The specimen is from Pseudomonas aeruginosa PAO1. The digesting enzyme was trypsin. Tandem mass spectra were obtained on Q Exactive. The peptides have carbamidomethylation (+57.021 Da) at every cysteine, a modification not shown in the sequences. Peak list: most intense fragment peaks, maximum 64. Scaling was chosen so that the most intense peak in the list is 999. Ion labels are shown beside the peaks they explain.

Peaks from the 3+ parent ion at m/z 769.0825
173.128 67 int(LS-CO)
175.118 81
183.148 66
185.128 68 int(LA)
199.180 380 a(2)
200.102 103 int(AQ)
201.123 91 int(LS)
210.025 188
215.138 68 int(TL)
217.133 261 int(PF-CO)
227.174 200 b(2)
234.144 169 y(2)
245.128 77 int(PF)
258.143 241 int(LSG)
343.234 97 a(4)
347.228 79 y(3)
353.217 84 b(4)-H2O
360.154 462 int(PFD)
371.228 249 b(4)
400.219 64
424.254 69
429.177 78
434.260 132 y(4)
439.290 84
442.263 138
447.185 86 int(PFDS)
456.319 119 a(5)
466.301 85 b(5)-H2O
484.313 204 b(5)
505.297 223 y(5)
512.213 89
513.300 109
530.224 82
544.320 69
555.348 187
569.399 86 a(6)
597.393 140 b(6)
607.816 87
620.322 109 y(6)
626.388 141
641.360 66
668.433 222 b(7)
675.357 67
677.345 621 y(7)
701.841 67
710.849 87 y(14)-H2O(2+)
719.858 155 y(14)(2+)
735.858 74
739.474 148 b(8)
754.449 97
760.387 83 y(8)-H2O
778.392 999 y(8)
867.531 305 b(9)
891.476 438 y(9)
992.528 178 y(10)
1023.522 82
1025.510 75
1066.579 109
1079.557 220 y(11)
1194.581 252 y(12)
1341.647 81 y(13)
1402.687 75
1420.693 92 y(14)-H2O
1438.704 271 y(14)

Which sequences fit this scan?
- LLSGLLAAQPFDSTLTGDASLSK | very strong, 99%

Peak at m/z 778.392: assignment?
At m/z 778.392 the ion is y(8), which denotes the last 8 residues (TGDASLSK), charge 1+.

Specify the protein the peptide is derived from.
3-phosphoshikimate 1-carboxyvinyltransferase (aroA, A0A5E5R794), residues 411 to 433 (other genes whose proteins hold it: 1).